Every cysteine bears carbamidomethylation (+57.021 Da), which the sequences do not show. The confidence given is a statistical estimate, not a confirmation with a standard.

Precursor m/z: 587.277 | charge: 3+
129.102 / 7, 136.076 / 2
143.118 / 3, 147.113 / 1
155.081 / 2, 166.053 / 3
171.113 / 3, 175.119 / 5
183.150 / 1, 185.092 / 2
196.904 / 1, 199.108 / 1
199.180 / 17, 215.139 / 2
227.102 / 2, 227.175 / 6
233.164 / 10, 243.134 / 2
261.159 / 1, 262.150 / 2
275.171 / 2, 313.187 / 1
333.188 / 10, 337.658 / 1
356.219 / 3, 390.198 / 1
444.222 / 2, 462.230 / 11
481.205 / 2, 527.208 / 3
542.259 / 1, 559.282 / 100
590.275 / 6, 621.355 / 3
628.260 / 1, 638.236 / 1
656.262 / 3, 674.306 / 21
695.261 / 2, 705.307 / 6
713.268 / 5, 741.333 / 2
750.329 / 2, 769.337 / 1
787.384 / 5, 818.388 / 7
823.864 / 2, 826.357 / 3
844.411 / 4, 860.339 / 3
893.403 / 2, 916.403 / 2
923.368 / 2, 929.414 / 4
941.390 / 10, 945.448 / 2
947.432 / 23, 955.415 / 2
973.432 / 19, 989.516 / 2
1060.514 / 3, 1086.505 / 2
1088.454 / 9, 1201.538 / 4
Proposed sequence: IFGKN(-nh3)EDEGLDPEASR (moderate)
Precursor neutral mass: 1758.809 Da
Interpreted peaks: y5 559.282; y6 674.306; b9 973.432; y4 462.230; a2 233.164; y3 333.188; b13-H2O++ 705.307; y1 175.119; y7 787.384; y8 844.411; b11 1201.538; int(GL-CO) 143.118; int(GL) 171.113; int(PE) 227.102; y14++ 750.329; y4-H2O 444.222; b9-H2O 955.415; b8 916.403; y15++ 823.864; y2 262.150; b10 1086.505; b14-NH3++ 741.333; b2 261.159; b7-H2O 769.337; y6++ 337.658; int(PE-CO) 199.108; y5-NH3 542.259

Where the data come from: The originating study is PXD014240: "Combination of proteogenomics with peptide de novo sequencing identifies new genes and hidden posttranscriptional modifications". The sample was taken from Sordaria macrospora. Enzyme used for proteolysis: trypsin.